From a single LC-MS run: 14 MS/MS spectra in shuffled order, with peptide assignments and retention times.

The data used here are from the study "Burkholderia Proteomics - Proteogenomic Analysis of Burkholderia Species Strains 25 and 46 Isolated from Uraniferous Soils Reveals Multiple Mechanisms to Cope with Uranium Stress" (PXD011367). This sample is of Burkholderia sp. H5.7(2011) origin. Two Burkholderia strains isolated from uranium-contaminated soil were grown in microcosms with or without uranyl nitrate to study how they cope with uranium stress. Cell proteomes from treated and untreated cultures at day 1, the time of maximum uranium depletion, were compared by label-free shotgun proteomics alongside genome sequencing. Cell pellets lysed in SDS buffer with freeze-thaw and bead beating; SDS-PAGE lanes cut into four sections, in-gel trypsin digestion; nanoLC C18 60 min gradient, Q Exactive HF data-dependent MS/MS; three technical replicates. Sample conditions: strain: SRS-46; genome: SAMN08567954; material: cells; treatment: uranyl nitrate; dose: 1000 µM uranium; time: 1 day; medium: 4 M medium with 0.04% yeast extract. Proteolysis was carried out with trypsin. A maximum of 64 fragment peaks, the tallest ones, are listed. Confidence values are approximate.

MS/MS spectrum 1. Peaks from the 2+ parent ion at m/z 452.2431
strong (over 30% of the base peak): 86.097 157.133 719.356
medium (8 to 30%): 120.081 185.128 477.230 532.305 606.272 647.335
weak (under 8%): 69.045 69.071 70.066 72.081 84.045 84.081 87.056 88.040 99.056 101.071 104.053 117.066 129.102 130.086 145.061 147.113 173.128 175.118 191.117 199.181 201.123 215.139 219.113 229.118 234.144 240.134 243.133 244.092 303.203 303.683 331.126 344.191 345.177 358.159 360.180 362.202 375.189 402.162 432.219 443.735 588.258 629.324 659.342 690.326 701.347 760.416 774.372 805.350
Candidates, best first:
#1 AIIEDQSK | confident
Peaks accounted for: imm E-H2O 84.045 | imm K-NH3 84.081 | imm L/I 86.097 | imm D 88.040 | imm Q 101.071 | y1-H2O+ 129.102 | y1-NH3+ 130.086 | y1+ 147.113 | a2+ 157.133 | b2+ 185.128 | int(IE-CO) 215.139 | y2+ 234.144 | int(IE) 243.133 | int(DQ) 244.092 | int(DQS) 331.126 | y3-H2O+ 344.191 | y3-NH3+ 345.177 | int(IED) 358.159 | y6++ 360.180 | y3+ 362.202 | y4+ 477.230 | y5-H2O+ 588.258 | y5+ 606.272 | y6-H2O+ 701.347 | y6+ 719.356
Apparently also in the isolation window: GSLDTQGVK, charge 2, m/z 452.74; its peaks: b2+ 145.061 | y3+ 303.203 | y5+ 532.305 | y6+ 647.335 | y7+ 760.416
Eluted at 21.6 min

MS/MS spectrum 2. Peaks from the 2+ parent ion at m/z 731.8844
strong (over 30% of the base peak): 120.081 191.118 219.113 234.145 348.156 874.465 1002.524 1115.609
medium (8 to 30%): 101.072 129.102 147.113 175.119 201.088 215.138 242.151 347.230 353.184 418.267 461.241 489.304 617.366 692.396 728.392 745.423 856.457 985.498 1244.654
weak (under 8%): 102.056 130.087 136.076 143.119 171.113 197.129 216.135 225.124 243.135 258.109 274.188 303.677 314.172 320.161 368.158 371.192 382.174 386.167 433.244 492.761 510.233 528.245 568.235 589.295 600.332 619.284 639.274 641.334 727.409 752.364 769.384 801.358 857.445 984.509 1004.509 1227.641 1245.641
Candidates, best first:
#1 FAELQEQQAALSK | confident
Peaks accounted for: imm Q 101.072 | imm E 102.056 | imm F 120.081 | y1-H2O+ 129.102 | y1-NH3+ 130.087 | y1+ 147.113 | a2+ 191.118 | int(AE) 201.088 | int(EL-CO) 215.138 | y2-H2O+ 216.135 | b2+ 219.113 | int(EL-H2O) 225.124 | y2+ 234.145 | int(LQ) 242.151 | int(EL) 243.135 | int(QE) 258.109 | int(AEL) 314.172 | a3+ 320.161 | y3+ 347.230 | b3+ 348.156 | int(ELQ-H2O) 353.184 | int(QEQ-H2O) 368.158 | int(ELQ) 371.192 | int(QEQ) 386.167 | y4+ 418.267 | a4+ 433.244 | b4+ 461.241 | y5+ 489.304 | y9-H2O++ 492.761 | b5+ 589.295 | y6-NH3+ 600.332 | y6+ 617.366 | y7-H2O+ 727.409 | y7-NH3+ 728.392 | y7+ 745.423 | y8-H2O+ 856.457 | y8-NH3+ 857.445 | y8+ 874.465 | y9-H2O+ 984.509 | y9-NH3+ 985.498 | y9+ 1002.524 | y10+ 1115.609 | y11+ 1244.654
Eluted at 32.9 min

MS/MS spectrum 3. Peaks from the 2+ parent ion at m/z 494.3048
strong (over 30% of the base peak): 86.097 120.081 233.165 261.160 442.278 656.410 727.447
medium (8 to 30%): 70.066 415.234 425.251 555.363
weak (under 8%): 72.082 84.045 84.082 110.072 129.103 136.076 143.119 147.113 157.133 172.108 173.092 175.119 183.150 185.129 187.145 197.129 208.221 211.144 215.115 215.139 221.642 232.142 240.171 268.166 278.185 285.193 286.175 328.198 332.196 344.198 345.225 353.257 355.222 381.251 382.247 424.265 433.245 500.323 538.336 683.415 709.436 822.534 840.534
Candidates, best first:
#1 FLATIPLGR | confident
Peaks accounted for: imm P 70.066 | imm L/I 86.097 | imm F 120.081 | int(LA-CO) 157.133 | int(AT) 173.092 | y1+ 175.119 | int(IP-CO) 183.150 | int(LA) 185.129 | int(TI-CO) 187.145 | int(TI-H2O) 197.129 | int(IP) 211.144 | y2-NH3+ 215.115 | int(TI) 215.139 | y4++ 221.642 | y2+ 232.142 | a2+ 233.165 | b2+ 261.160 | int(PLG) 268.166 | y5++ 278.185 | int(LAT) 286.175 | y3-NH3+ 328.198 | b3+ 332.196 | y3+ 345.225 | y7-H2O++ 355.222 | int(IPLG) 381.251 | b4-H2O+ 415.234 | y4-H2O+ 424.265 | y4-NH3+ 425.251 | b4+ 433.245 | y4+ 442.278 | y5-NH3+ 538.336 | y5+ 555.363 | y6+ 656.410 | y7-H2O+ 709.436 | y7+ 727.447 | y8+ 840.534
Eluted at 40.4 min

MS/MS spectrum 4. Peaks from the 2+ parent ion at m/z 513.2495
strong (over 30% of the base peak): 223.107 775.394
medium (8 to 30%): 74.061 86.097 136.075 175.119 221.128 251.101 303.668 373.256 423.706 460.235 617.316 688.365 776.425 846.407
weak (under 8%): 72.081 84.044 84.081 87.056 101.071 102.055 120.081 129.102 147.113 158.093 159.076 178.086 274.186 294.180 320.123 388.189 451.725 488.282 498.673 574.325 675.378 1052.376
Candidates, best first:
#1 SYSAEDVVR | confident
Peaks accounted for: imm V 72.081 | imm E-H2O 84.044 | imm E 102.055 | imm Y 136.075 | y1-NH3+ 158.093 | int(SA) 159.076 | y1+ 175.119 | a2+ 223.107 | b2+ 251.101 | y2+ 274.186 | b3-H2O+ 320.123 | y3+ 373.256 | y4+ 488.282 | y5+ 617.316 | y6+ 688.365 | y7+ 775.394
Eluted at 28.1 min

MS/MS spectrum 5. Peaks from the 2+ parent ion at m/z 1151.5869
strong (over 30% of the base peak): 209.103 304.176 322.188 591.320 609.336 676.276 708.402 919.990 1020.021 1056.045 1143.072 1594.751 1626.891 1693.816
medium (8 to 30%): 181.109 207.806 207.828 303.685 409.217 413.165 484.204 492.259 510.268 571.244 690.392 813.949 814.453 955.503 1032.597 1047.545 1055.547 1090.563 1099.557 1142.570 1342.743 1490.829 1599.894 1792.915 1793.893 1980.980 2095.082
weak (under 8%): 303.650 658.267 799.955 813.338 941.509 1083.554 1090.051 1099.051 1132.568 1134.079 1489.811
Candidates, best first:
#1 HAISTVVPARPVNFHPDAEASS | confident
Peaks accounted for: a2+ 181.109 | b2+ 209.103 | b3-H2O+ 304.176 | b3+ 322.188 | b4+ 409.217 | int(PDAE) 413.165 | int(PDAEA) 484.204 | b5-H2O+ 492.259 | b5+ 510.268 | b6-H2O+ 591.320 | b6+ 609.336 | y7-H2O+ 658.267 | y7+ 676.276 | b7-H2O+ 690.392 | b7+ 708.402 | y8+ 813.338 | b15++ 813.949 | b15++ 13C 814.453 | b17++ 919.990 | b18++ 955.503 | b19++ 1020.021 | b10+ 1032.597 | y20++ 1047.545 | b20++ 1055.547 | b21-H2O++ 1090.051 | b21-NH3++ 1090.563 | b21++ 1099.051 | p-H2O++ 1142.570 | p-NH3++ 1143.072 | b13+ 1342.743 | b14+ 1489.811 | y15+ 1594.751 | b15+ 1626.891 | y16+ 1693.816 | y17+ 1792.915 | y19+ 1980.980
Eluted at 36.8 min

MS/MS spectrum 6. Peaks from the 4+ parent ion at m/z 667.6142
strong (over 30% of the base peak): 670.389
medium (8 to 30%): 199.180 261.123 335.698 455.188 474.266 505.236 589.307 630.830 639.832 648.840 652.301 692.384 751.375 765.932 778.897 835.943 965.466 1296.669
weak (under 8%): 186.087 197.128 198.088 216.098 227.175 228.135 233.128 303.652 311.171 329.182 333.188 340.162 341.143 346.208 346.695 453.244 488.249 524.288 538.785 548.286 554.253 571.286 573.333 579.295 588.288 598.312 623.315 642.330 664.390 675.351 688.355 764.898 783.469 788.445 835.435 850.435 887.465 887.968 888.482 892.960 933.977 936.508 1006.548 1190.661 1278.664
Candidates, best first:
#1 VRGEHLPFSATTPYINTIPVGAQAK | confident
Peaks accounted for: int(PV) 197.128 | int(NT-H2O) 198.088 | int(NT) 216.098 | int(IN) 228.135 | int(PY-CO) 233.128 | int(PY) 261.123 | y3-NH3+ 329.182 | y7++ 335.698 | y3+ 346.208 | b6++ 346.695 | int(PVGAQ) 453.244 | y5+ 474.266 | int(PYIN) 488.249 | b10-H2O++ 538.785 | y6+ 573.333 | b5+ 579.295 | b11-H2O++ 589.307 | b11++ 598.312 | b12-H2O++ 639.832 | b12++ 648.840 | a6+ 664.390 | y7+ 670.389 | b6-NH3+ 675.351 | b13-H2O++ 688.355 | b6+ 692.384 | b14++ 778.897 | y8+ 783.469 | b15++ 835.435 | b15++ 13C 835.943 | b17-H2O++ 933.977 | b8+ 936.508 | b12-H2O+ 1278.664 | b12+ 1296.669
Eluted at 47.8 min

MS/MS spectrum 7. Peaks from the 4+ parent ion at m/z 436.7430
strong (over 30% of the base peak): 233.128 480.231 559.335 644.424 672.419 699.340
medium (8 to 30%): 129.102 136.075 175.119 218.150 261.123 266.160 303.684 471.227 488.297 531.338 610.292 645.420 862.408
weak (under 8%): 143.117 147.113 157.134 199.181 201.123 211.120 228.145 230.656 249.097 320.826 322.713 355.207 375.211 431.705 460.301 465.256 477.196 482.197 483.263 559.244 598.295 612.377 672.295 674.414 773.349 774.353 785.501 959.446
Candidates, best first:
#1 ARFLALLPYTDQHKA | confident
Peaks accounted for: imm Y 136.075 | y2-NH3+ 201.123 | b2-NH3+ 211.120 | y2+ 218.150 | b2+ 228.145 | int(PY-CO) 233.128 | int(PY) 261.123 | int(HK) 266.160 | y3+ 355.207 | b3+ 375.211 | y7++ 431.705 | a4+ 460.301 | y4-H2O+ 465.256 | y8-H2O++ 471.227 | int(PYTD) 477.196 | y8++ 480.231 | int(TDQH) 482.197 | y4+ 483.263 | b4+ 488.297 | a5+ 531.338 | b5+ 559.335 | y5+ 598.295 | a6+ 644.424 | b6+ 672.419 | y6+ 699.340 | b7+ 785.501 | y7+ 862.408 | y8+ 959.446
Eluted at 46.6 min

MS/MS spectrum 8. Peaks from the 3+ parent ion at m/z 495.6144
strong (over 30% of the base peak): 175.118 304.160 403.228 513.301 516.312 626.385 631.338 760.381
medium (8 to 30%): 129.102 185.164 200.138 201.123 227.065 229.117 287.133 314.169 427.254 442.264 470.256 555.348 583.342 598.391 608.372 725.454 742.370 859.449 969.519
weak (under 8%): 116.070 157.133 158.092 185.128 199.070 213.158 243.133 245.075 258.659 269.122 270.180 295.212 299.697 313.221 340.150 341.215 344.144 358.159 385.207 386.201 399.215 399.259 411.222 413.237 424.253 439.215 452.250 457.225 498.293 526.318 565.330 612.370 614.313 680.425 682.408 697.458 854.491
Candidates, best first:
#1 AKLEALVEDLVER | confident
Peaks accounted for: int(AL-CO) 157.133 | y1-NH3+ 158.092 | y1+ 175.118 | int(AL) 185.128 | int(LV-CO) 185.164 | b2+ 200.138 | int(VE-CO) 201.123 | int(LV) 213.158 | int(ED-H2O) 227.065 | int(VE) 229.117 | int(LE) 243.133 | int(ED) 245.075 | y4++ 258.659 | y2-NH3+ 287.133 | b3-H2O+ 295.212 | y2+ 304.160 | b3+ 313.221 | int(LEA) 314.169 | int(EDL-H2O) 340.150 | int(VED) 344.144 | int(EDL) 358.159 | y3-NH3+ 386.201 | y3+ 403.228 | int(EALV) 413.237 | b4-H2O+ 424.253 | int(LEAL) 427.254 | b4+ 442.264 | int(LVED) 457.225 | b5+ 513.301 | y4+ 516.312 | a6+ 598.391 | b6-H2O+ 608.372 | y5-NH3+ 614.313 | b6+ 626.385 | y5+ 631.338 | a7+ 697.458 | b7+ 725.454 | y6-H2O+ 742.370 | y6+ 760.381 | b8+ 854.491 | y7+ 859.449 | b9+ 969.519
Eluted at 52.5 min

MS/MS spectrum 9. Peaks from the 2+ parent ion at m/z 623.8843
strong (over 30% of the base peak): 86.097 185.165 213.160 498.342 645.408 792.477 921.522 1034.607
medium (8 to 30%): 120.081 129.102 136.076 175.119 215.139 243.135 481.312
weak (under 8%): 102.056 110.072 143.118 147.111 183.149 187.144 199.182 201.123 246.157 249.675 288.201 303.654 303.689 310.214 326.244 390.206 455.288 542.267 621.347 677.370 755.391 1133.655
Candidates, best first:
#1 LVLEFFPLLR | confident
Peaks accounted for: imm L/I 86.097 | imm E 102.056 | imm F 120.081 | y1+ 175.119 | a2+ 185.165 | b2+ 213.160 | int(LE-CO) 215.139 | int(LE) 243.135 | y2+ 288.201 | b3+ 326.244 | b4+ 455.288 | y4-NH3+ 481.312 | y4+ 498.342 | y5+ 645.408 | y6+ 792.477 | y7+ 921.522 | y8+ 1034.607
Eluted at 56.3 min

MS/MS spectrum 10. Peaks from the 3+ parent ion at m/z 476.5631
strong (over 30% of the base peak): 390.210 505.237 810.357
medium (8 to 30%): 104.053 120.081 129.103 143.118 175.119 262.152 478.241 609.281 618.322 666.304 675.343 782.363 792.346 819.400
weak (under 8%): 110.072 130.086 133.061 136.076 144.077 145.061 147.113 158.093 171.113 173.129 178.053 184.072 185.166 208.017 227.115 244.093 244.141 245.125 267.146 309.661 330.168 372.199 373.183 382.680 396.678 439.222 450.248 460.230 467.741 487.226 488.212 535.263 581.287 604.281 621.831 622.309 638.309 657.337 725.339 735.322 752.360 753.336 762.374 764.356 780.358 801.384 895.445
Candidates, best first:
#1 SRFSMGSGIDQSR | confident
Peaks accounted for: imm M 104.053 | imm F 120.081 | int(GI-CO) 143.118 | int(GS) 145.061 | y1-NH3+ 158.093 | int(GI) 171.113 | y1+ 175.119 | b2-NH3+ 227.115 | int(DQ) 244.093 | b2+ 244.141 | y2-NH3+ 245.125 | y2+ 262.152 | y5++ 309.661 | y3-H2O+ 372.199 | y3-NH3+ 373.183 | y3+ 390.210 | b8-H2O++ 396.678 | a4+ 450.248 | b4-H2O+ 460.230 | b4+ 478.241 | y4-H2O+ 487.226 | y4-NH3+ 488.212 | y4+ 505.237 | a5+ 581.287 | b5+ 609.281 | y5+ 618.322 | a6+ 638.309 | y6-H2O+ 657.337 | b6+ 666.304 | y6+ 675.343 | a7+ 725.339 | b7-H2O+ 735.322 | b7+ 753.336 | y7+ 762.374 | a8+ 782.363 | b8-H2O+ 792.346 | y8-H2O+ 801.384 | b8+ 810.357 | y8+ 819.400
Eluted at 27.7 min

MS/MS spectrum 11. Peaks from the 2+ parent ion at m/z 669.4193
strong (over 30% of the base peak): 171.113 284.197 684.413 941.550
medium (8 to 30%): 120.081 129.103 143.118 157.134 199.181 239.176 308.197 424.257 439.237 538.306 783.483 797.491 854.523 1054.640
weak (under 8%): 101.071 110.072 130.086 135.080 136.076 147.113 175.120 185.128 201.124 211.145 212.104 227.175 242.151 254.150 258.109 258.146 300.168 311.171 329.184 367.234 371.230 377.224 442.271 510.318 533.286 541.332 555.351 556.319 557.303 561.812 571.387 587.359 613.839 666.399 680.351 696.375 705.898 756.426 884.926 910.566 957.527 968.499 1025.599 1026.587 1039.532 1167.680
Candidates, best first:
#1 AVLISAVPPIMVK | confident
Peaks accounted for: y1-H2O+ 129.103 | y1-NH3+ 130.086 | a2+ 143.118 | y1+ 147.113 | b2+ 171.113 | int(LI-CO) 199.181 | int(IS) 201.124 | int(PI) 211.145 | int(LI) 227.175 | int(SAV) 258.146 | b3+ 284.197 | int(PPI) 308.197 | int(ISAV) 371.230 | y3+ 377.224 | int(PPIM) 439.237 | int(PPIMV) 538.306 | b6+ 555.351 | y5+ 587.359 | y6+ 684.413 | y7+ 783.483 | y8+ 854.523 | y9+ 941.550 | y10+ 1054.640
Eluted at 46.2 min

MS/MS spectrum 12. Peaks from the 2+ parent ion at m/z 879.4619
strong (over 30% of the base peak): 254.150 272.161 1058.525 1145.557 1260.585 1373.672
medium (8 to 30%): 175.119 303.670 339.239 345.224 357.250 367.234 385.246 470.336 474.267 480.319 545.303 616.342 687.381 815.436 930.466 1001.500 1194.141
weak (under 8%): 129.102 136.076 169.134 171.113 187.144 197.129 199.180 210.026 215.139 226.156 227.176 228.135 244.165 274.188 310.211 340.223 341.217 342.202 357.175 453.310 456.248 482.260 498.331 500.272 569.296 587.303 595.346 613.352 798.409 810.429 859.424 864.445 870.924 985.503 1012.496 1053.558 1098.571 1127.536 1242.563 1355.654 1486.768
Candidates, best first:
#1 LGTLLDSGADQAAAEAVR | confident
Peaks accounted for: b2+ 171.113 | y1+ 175.119 | int(TL-CO) 187.144 | int(TL-H2O) 197.129 | int(LL-CO) 199.180 | int(TL) 215.139 | int(LL) 227.176 | a3+ 244.165 | b3-H2O+ 254.150 | b3+ 272.161 | y2+ 274.188 | int(LLD) 342.202 | y3+ 345.224 | a4+ 357.250 | b4-H2O+ 367.234 | b4+ 385.246 | a5+ 470.336 | y4+ 474.267 | b5-H2O+ 480.319 | b5+ 498.331 | y5+ 545.303 | b6-H2O+ 595.346 | b6+ 613.352 | y6+ 616.342 | y7+ 687.381 | y8-NH3+ 798.409 | b9-H2O+ 810.429 | y8+ 815.436 | y9+ 930.466 | y10+ 1001.500 | y11+ 1058.525 | y12-H2O+ 1127.536 | y12+ 1145.557 | y13-H2O+ 1242.563 | y13+ 1260.585 | y14-H2O+ 1355.654 | y14+ 1373.672 | y15+ 1486.768
Eluted at 40.3 min

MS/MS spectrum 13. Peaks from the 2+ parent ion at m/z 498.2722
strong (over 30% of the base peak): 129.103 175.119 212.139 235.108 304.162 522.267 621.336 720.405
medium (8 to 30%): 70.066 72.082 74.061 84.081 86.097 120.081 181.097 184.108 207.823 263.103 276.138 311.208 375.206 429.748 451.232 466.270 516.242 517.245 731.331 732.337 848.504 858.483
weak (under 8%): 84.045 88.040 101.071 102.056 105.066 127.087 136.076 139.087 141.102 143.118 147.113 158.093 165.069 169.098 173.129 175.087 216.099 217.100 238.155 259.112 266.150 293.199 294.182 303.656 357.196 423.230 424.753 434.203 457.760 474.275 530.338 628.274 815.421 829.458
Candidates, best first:
#1 M(+15.99)KVVAFER | confident
Peaks accounted for: imm V 72.082 | imm E-H2O 84.045 | imm K-NH3 84.081 | imm E 102.056 | imm F 120.081 | y1-NH3+ 158.093 | y1+ 175.119 | b2-CH4SO+ 212.139 | b2-NH3+ 259.112 | b2+ 276.138 | y2+ 304.162 | b3-CH4SO+ 311.208 | b3-H2O+ 357.196 | b3+ 375.206 | y7++ 424.753 | y3-NH3+ 434.203 | y3+ 451.232 | p-CH4SO++ 466.270 | b4+ 474.275 | y4+ 522.267 | y5+ 621.336 | y6+ 720.405 | y7+ 848.504
Eluted at 23.7 min

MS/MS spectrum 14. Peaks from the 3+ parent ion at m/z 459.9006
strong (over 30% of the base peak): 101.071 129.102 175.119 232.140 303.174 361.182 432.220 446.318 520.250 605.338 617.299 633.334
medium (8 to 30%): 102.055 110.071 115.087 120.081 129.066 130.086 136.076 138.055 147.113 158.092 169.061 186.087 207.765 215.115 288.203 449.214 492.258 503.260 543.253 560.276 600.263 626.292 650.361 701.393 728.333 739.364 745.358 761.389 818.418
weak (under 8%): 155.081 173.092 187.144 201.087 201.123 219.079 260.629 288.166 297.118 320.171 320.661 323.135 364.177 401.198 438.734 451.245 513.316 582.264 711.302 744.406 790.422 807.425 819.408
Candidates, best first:
#1 YREALQGQAEGR | confident
Peaks accounted for: imm Q 101.071 | imm E 102.055 | imm Y 136.076 | y1-NH3+ 158.092 | int(EA-CO) 173.092 | y1+ 175.119 | int(QG) 186.087 | int(EA) 201.087 | y2-NH3+ 215.115 | y2+ 232.140 | b4++ 260.629 | b2+ 320.171 | y3+ 361.182 | y7-H2O++ 364.177 | b7-NH3++ 401.198 | y4+ 432.220 | b3+ 449.214 | a4+ 492.258 | b4+ 520.250 | y5-NH3+ 543.253 | y5+ 560.276 | a5+ 605.338 | y6+ 617.299 | b5+ 633.334 | y7-NH3+ 728.333 | y7+ 745.358 | b6+ 761.389 | a7+ 790.422 | b7+ 818.418
Eluted at 22.3 min